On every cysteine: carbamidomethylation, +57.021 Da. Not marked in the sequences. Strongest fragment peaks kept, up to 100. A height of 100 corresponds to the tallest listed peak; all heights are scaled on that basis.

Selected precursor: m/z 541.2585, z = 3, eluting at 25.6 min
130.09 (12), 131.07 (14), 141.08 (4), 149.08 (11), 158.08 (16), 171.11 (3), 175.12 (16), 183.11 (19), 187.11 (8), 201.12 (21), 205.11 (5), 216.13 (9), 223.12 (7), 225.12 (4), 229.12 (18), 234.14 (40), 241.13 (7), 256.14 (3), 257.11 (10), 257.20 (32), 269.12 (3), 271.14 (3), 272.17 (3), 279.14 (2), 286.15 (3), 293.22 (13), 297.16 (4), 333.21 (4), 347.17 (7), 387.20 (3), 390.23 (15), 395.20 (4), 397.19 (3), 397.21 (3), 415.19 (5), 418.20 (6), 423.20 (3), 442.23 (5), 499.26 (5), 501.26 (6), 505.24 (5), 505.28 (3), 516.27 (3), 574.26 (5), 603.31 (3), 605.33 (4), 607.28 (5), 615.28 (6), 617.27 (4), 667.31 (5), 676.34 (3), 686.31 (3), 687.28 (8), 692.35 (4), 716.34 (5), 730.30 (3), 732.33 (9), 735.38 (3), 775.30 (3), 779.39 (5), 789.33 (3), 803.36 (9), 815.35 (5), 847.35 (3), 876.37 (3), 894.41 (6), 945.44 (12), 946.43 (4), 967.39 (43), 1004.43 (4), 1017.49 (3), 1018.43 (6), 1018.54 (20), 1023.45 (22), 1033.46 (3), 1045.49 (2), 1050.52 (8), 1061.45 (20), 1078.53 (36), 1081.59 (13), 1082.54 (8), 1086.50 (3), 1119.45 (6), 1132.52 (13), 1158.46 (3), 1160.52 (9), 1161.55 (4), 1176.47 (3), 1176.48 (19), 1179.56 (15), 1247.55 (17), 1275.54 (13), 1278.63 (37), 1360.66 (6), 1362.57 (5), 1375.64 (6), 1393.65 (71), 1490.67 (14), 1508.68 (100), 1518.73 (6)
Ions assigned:
  234.14 y2
  333.21 y3
  390.23 y4
  605.33 y6
  692.35 y7
  779.39 y8
  894.41 y9
  1050.52 y10
  1179.56 y11
  1278.63 y12
  1393.65 y13
  1508.68 y14
  229.12 b2
  216.13 y2-H2O
  187.11 y4-NH3²⁺
  501.26 y5-NH3
  1161.55 y11-H2O
  1375.64 y13-H2O
  1490.67 y14-H2O
  686.31 b13-NH3²⁺
  201.12 a2
Peptide call: LDDVERDSSSQGVSK [99%]
Modified residues: none
Calculated mass: 1620.7591 Da
Error: -3.3 ppm
Intensity explained: 39%
Bond coverage: 12 of 14
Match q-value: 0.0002
Source protein: OBG-type G domain-containing protein (LOC112291099, A0A2K1JG75)
Order not shown by the fragments: S10-Q11, S14-K15

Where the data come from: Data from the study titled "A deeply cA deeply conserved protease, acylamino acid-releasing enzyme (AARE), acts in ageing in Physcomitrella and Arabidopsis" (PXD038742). Conditions of this sample: organism: Physcomitrella patens. Peptides were generated by digestion with trypsin. Spectrometer: Q Exactive.